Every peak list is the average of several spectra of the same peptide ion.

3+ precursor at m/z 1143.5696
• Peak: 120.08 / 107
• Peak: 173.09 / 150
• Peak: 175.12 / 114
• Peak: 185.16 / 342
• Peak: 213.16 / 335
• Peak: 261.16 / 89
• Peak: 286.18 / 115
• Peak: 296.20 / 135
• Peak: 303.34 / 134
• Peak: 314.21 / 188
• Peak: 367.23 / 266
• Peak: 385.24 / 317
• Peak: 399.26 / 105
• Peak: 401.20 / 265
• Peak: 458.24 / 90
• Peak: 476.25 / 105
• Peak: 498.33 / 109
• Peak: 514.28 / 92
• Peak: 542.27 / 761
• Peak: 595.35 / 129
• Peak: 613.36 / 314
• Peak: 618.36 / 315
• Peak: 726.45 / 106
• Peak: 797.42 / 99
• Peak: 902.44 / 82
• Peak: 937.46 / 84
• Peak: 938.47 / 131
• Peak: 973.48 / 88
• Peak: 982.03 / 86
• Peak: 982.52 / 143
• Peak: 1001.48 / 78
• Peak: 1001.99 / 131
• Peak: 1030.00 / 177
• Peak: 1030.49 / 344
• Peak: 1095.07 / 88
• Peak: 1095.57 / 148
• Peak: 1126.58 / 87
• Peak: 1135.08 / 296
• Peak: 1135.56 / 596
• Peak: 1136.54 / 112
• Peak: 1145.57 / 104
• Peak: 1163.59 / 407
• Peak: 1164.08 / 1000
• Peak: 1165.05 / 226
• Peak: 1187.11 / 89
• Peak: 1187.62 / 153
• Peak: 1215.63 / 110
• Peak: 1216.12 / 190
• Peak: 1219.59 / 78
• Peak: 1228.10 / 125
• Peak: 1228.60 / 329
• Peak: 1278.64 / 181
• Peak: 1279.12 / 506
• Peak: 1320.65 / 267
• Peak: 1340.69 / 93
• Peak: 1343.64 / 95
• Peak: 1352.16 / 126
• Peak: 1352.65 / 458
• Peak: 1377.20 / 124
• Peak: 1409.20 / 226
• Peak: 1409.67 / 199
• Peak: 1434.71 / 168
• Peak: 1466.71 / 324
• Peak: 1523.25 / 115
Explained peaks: 175.12 -> y1+; 542.27 -> y4+; 938.47 -> y8+; 937.46 -> y16++; 1001.48 -> y18++; 1030.00 -> y19++; 1135.08 -> y21++; 1163.59 -> y22++; 1228.10 -> y23++; 1278.64 -> y24++; 1352.16 -> y25++; 213.16 -> b2+; 314.21 -> b3+; 385.24 -> b4+; 498.33 -> b5+; 613.36 -> b6+; 726.45 -> b7+; 1409.67 -> y12-H2O+; 1219.59 -> y23-NH3++; 1343.64 -> y25-NH3++; 296.20 -> b3-H2O+; 367.23 -> b4-H2O+; 595.35 -> b6-H2O+; 185.16 -> a2+; 173.09 -> internal-TA; 286.18 -> internal-TAL; 401.20 -> internal-TALD; 120.08 -> imm. F; 1001.99 -> y18++ M+1; 1030.49 -> y19++ M+1; 1135.56 -> y21++ M+1; 1164.08 -> y22++ M+1; 1228.60 -> y23++ M+1; 1279.12 -> y24++ M+1
Call: IVTALDIM[Oxidation]TEGPLGGAAFNNEFGRPALN[Deamidated]GYFR
Probability: 0.98
Modified residues: oxidation on M8 and deamidation on N28 | Matched intensity: 66% | Backbone bonds with an ion: 16 of 31 | Taxon: Escherichia coli | Stretches of unproven order: I1-V2, P12-L13, G15-A16, A17-R24, P25-N28, G29-F31

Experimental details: Species of origin: Escherichia coli. Fragmentation | HCD.